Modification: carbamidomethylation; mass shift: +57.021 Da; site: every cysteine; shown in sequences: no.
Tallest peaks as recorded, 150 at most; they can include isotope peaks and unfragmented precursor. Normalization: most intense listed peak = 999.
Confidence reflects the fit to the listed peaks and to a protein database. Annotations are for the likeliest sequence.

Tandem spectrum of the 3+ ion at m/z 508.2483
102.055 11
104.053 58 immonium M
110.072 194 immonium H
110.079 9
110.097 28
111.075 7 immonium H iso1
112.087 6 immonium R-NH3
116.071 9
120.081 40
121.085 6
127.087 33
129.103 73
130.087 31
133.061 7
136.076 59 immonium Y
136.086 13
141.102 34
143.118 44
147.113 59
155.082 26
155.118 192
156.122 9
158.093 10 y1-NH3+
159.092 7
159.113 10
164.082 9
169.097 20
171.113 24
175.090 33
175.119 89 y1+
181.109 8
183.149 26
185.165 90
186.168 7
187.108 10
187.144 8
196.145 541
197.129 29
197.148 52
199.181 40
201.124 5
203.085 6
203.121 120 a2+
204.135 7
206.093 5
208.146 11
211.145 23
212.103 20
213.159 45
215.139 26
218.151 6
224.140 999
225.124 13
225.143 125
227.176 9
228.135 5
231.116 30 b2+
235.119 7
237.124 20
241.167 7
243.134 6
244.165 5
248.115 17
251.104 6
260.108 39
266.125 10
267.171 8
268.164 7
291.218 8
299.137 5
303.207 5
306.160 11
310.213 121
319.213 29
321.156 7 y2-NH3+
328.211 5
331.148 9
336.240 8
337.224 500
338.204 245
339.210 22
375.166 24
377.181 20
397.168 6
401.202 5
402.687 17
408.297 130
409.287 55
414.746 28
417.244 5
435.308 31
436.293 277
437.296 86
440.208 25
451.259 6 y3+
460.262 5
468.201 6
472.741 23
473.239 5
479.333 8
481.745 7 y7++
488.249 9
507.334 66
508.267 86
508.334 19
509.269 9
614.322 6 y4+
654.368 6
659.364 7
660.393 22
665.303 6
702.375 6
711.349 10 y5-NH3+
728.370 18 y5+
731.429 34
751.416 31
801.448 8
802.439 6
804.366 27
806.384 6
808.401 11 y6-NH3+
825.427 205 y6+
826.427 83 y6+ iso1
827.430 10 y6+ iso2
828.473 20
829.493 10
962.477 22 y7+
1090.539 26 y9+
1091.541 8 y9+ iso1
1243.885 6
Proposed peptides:
#1 VMAMGAHPNYLYR	0.99
PTMs: none; Molecular formula: C68H103N19O17S2; Explained intensity: 16%; Backbone bonds with an ion: 8 of 12; Protein match: Protein phosphatase PP2A regulatory subunit A (NCU00488, A7UVV2); Protein positions: 485-497; Measured neutral mass: 1521.723 Da; Order taken from the database: V1-M2, A3-M4, G5-A6, L11-Y12

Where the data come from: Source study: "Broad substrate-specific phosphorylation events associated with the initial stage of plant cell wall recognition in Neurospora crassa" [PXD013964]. The sample derives from Neurospora crassa. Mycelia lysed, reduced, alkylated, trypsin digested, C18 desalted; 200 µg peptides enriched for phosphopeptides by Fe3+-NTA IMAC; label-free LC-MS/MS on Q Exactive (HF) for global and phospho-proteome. The sample: strain: FGSC 2489; genotype: wild type; medium: Vogel's salts, pre-grown on 2% sucrose; treatment: D-galacturonic acid + L-rhamnose; dose: 1 mM each; time: 2 minute. The protein sample was treated with trypsin for digestion.